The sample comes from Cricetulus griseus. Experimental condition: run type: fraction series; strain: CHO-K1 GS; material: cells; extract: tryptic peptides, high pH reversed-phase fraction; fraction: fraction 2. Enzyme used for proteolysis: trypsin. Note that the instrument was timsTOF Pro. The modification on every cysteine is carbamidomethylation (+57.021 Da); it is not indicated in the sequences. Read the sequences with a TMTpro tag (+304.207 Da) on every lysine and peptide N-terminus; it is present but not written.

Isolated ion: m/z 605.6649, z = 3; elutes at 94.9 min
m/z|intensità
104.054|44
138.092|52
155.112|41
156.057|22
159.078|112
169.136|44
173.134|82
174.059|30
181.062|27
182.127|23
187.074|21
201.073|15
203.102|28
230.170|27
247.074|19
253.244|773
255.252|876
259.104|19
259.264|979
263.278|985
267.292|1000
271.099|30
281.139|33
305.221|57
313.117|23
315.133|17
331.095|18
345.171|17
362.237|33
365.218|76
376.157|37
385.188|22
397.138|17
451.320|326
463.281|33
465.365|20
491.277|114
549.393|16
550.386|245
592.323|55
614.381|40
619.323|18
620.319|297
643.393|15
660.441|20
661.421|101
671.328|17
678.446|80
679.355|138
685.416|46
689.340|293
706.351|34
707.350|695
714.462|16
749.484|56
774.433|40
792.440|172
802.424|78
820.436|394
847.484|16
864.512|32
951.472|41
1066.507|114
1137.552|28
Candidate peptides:
  GEESLMDAQVK - 0.99
Mods: only the fixed ones
Chemical formula: C65[13C]14H133N15[15N]4O26S
Monoisotopic mass: 1813.9741 Da
Error: -0.7 ppm
Bond coverage: 10 of 10
Neutral mass: 1813.973 Da
Stretches of unproven order: none
Assigned peaks: immonium M at 104.054, b1 at 362.237, y1 at 451.320, a2 at 463.281, b2 at 491.277, y2 at 550.386, a3 at 592.323, b3 at 620.319, y3-NH3 at 661.421, y3 at 678.446, a4 at 679.355, b4-H2O at 689.340, b4 at 707.350, y4 at 749.484, a5 at 792.440, b5-H2O at 802.424, b5 at 820.436, y5-NH3 at 847.484, y5 at 864.512, b6 at 951.472, b7 at 1066.507, b8 at 1137.552